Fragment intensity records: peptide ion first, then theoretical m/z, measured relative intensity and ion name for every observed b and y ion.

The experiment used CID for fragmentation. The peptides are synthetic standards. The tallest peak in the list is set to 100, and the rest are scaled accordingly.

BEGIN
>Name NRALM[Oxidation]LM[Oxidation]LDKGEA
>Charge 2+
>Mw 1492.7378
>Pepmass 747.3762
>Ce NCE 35
m/z intensità assegnazione
404.214 2 y4
455.272 1 b4
602.308 3 b5
609.820 1 b10 2+
632.325 1 y6
638.331 2 b11 2+
702.852 12 b12 2+
715.392 100 b6
862.427 3 b7
975.511 2 b8
1090.538 5 b9
END

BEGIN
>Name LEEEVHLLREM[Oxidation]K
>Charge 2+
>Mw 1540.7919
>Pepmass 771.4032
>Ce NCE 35
m/z intensità assegnazione
243.134 6 b2
294.148 13 y2
372.177 4 b3
423.191 6 y3
425.719 2 b7 2+
471.763 10 y7 2+
482.261 2 b8 2+
501.219 11 b4
521.297 12 y8 2+
560.311 5 b9 2+
579.292 43 y4
585.819 19 y9 2+
600.288 13 b5
624.833 16 b10 2+
650.340 73 y10 2+
692.376 78 y5
698.350 60 b11 2+
714.861 10 y11 2+
737.346 48 b6
805.460 45 y6
850.430 63 b7
942.519 100 y7
963.515 46 b8
1041.587 26 y8
1119.616 36 b9
1170.630 9 y9
1248.658 56 b10
1299.673 6 y10
1395.694 2 b11
END

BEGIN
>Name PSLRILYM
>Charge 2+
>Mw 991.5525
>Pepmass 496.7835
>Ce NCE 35
m/z intensità assegnazione
150.058 12 y1
185.092 4 b2
227.642 4 b4 2+
284.184 2 b5 2+
313.122 63 y2
340.726 18 b6 2+
348.199 1 y5 2+
422.258 60 b7 2+
426.206 4 y3
454.277 12 b4
539.290 3 y4
567.361 13 b5
680.445 100 b6
695.391 6 y5
808.475 13 y6
843.509 58 b7
895.507 11 y7
END

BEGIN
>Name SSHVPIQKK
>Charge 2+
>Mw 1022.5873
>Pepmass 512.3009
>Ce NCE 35
m/z intensità assegnazione
147.113 1 y1
275.208 3 y2
312.130 36 b3
403.266 3 y3
411.199 36 b4
425.269 47 y7 2+
439.248 2 b8 2+
468.785 5 y8 2+
613.403 100 y5
621.336 4 b6
712.472 22 y6
749.394 7 b7
849.531 2 y7
877.489 6 b8
END

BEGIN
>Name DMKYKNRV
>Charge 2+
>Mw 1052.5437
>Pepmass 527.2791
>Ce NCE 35
m/z intensità assegnazione
247.075 2 b2
274.187 2 y2
375.170 1 b3
388.230 6 y3
404.245 29 y6 2+
468.740 5 b7 2+
469.766 100 y7 2+
516.325 14 y4
538.233 5 b4
679.389 36 y5
807.484 4 y6
END